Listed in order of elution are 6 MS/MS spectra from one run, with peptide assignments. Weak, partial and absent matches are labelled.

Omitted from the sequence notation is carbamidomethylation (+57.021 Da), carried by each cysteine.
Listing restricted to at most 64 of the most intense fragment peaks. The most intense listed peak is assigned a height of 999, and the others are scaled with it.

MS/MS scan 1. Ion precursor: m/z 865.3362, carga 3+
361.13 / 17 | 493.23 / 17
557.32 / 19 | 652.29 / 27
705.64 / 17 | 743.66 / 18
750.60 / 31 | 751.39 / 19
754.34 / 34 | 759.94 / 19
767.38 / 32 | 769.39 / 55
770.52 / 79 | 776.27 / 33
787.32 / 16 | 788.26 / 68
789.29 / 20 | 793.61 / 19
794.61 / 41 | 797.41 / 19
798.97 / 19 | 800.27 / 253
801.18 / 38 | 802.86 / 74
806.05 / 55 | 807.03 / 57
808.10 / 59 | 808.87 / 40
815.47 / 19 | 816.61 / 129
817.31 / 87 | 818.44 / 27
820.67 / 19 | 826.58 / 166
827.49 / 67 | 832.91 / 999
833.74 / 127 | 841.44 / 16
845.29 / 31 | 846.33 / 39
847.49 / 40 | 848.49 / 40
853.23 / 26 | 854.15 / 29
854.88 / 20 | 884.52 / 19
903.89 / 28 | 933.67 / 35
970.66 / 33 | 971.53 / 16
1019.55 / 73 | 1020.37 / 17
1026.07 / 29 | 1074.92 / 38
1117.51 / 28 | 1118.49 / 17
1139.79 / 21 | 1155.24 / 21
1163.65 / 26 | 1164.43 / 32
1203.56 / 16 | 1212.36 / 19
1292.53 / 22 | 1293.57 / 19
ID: AVEEQGDDQDS(ph)EKS(ph)KPAGSDGER
Assignment confidence: 85%
Runners-up: -
Peak labels: 754.34: y13^2; 788.26: y8; 789.29: y8 13C; 826.58: y15-98^2 or b8-18; 832.91: prec-98^3; 970.66: y18-98^2; 1019.55: y18^2; 1117.51: b20^2; 1163.65: y21-98^2

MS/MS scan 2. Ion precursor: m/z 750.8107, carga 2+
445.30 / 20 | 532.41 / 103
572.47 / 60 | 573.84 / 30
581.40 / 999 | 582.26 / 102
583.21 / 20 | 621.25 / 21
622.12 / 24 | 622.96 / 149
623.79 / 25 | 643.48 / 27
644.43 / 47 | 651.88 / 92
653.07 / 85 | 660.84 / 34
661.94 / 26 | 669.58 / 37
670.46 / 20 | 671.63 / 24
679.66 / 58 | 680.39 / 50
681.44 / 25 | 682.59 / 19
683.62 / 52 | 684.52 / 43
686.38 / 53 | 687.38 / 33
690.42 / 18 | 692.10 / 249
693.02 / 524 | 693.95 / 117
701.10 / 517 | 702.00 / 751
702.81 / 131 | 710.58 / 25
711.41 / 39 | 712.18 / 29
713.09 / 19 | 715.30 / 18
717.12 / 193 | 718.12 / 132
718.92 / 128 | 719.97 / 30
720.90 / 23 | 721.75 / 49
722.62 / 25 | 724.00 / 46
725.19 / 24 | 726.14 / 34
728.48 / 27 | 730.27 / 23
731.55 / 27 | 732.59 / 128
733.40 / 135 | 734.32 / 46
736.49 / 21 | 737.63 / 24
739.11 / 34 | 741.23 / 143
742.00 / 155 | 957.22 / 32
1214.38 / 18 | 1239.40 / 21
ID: GTT(ph)PPRSPESS(ph)PK
Assignment confidence: 45%
Runners-up: GTT(ph)PPRS(ph)PESSPK (30%); GTT(ph)PPRSPES(ph)SPK (15%)
The peaks do not settle the modification site.
Peak labels, assuming the first: 532.41: y10-98^2; 581.40: y10^2; 622.96: y11-98^2; 690.42: b6; 702.00: prec-98^2; 742.00: prec-18^2; 1239.40: b11-18

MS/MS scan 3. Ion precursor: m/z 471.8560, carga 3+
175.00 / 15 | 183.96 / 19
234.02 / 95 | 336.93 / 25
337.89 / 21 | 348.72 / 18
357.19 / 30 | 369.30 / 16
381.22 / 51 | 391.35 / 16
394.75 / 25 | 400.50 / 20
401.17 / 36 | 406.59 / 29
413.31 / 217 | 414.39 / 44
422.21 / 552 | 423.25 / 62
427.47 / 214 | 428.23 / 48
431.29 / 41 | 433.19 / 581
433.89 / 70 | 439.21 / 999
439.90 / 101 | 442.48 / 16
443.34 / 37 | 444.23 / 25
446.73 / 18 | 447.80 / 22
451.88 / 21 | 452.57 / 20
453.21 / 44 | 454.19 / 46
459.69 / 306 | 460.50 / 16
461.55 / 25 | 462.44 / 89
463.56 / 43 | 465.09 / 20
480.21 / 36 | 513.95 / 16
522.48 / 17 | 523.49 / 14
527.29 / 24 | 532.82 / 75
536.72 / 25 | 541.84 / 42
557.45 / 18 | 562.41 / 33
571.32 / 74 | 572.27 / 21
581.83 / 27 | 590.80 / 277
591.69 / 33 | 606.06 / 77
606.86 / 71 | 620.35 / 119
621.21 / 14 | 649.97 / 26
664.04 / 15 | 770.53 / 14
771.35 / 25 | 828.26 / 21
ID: SSS(ph)ISS(ph)IDKDSK
Assignment confidence: 40%
Runners-up: SSS(ph)IS(ph)SIDKDSK (35%); SSS(ph)ISSIDKDS(ph)K (20%)
The peaks do not settle the modification site.
Peak labels, assuming the first: 234.02: y2; 357.19: b4-98; 431.29: y8-98^2; 439.21: prec-98^3; 480.21: y8^2; 536.72: y9^2; 541.84: b10-98^2; 571.32: y10-98^2; 590.80: b10^2; 620.35: y10^2

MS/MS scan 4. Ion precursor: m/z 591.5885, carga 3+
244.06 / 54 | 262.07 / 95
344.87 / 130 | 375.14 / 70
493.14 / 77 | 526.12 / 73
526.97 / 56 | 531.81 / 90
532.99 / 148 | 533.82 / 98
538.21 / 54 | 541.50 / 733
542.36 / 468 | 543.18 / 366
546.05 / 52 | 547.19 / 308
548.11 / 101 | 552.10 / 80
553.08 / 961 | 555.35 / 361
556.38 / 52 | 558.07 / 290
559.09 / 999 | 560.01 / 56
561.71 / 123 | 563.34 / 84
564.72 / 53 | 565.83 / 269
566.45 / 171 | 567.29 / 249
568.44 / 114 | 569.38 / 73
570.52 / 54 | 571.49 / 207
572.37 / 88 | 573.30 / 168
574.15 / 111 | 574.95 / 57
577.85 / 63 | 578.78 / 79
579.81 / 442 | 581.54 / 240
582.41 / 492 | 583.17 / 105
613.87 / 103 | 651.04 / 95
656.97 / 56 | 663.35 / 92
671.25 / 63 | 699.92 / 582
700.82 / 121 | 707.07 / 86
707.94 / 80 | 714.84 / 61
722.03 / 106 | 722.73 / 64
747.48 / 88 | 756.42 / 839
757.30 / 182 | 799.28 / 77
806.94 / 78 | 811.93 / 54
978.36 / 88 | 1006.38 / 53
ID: CTLGDRSS(ph)LENDTPK
Assignment confidence: 70%
Runners-up: CTLGDRS(ph)SLENDTPK (25%)
The peaks do not settle the modification site.
Peak labels, assuming the first: 262.07: b2; 344.87: y3; 375.14: b3; 547.19: b5; 548.11: b5 13C; 559.09: prec-98^3; 564.72: y10-98^2; 613.87: y10^2; 651.04: y12-98^2; 671.25: y11^2; 699.92: y12^2; 714.84: b12^2; 747.48: y13-18^2; 756.42: y13^2; 799.28: y7-17; 806.94: y14^2

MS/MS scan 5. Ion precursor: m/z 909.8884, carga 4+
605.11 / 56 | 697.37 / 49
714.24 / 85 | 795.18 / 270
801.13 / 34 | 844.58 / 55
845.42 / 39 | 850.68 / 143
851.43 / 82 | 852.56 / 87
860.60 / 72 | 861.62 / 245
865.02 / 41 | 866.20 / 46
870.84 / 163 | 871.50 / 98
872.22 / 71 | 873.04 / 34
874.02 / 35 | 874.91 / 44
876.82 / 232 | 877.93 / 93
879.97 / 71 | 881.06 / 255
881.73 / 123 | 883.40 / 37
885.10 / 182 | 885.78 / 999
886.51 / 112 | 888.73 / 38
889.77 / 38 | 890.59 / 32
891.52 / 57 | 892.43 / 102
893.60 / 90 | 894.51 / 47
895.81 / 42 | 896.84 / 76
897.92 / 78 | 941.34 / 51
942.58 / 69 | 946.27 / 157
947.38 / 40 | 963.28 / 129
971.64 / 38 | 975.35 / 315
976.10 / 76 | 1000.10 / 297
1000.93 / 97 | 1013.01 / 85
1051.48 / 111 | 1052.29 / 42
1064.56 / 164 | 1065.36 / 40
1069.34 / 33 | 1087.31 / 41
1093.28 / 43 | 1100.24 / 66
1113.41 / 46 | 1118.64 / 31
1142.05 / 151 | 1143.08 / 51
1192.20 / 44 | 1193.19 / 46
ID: GQNGEDLSTGGAS(ph)PSAEGEPMSESLVQPGHDSEATK
Assignment confidence: 85%
Runners-up: GQNGEDLSTGGASPS(ph)AEGEPMSESLVQPGHDSEATK (5%); GQNGEDLS(ph)TGGASPSAEGEPMSESLVQPGHDSEATK (5%)
The peaks do not settle the modification site.
Peak labels, assuming the first: 714.24: b7; 795.18: y23^3; 885.78: prec-98^4; 946.27: y28^3; 971.64: y18^2; 975.35: y29^3; 1000.10: y19^2; 1013.01: y30^3; 1051.48: y10-18 or y31^3; 1064.56: y20^2; 1192.20: y23^2

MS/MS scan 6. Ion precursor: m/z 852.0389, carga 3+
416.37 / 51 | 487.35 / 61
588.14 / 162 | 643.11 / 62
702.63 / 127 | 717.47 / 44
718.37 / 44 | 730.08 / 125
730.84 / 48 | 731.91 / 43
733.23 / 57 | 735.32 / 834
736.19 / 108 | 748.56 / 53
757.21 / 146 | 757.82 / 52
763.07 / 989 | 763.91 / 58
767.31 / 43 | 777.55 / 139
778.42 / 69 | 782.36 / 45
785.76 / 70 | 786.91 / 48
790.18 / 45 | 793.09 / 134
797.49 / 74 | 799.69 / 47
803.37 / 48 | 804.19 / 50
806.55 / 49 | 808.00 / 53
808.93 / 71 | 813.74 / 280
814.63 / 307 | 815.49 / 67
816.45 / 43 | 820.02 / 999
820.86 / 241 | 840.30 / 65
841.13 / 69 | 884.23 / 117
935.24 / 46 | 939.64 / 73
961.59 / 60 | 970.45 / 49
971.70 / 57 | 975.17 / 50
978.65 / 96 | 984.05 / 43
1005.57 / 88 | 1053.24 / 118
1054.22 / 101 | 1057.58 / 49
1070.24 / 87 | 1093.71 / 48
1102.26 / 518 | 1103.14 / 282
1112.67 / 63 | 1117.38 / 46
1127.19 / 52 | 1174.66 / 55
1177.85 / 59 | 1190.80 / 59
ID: VTLQDYHLPDS(ph)DEDEETAIQR
Assignment confidence: 80%
Runners-up: -
Peak labels: 416.37: y3; 487.35: y4; 588.14: y5; 717.47: y6; 735.32: y12-18^2; 748.56: b13-98^2; 793.09: y13^2; 797.49: b13^2; 961.59: y8; 970.45: b8; 984.05: b16^2; 1070.24: b18^2

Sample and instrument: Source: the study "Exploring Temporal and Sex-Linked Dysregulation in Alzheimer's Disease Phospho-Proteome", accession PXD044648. Material from Mus musculus was analysed. Experimental condition: material: hippocampus; time: 9 months of age; extract: TiO2-enriched phosphopeptides. Enzymatic digestion was performed using trypsin. Peptides were fragmented with CID and the spectra were recorded on LTQ Orbitrap Elite. The fragment scans are low resolution (about ±0.5 m/z).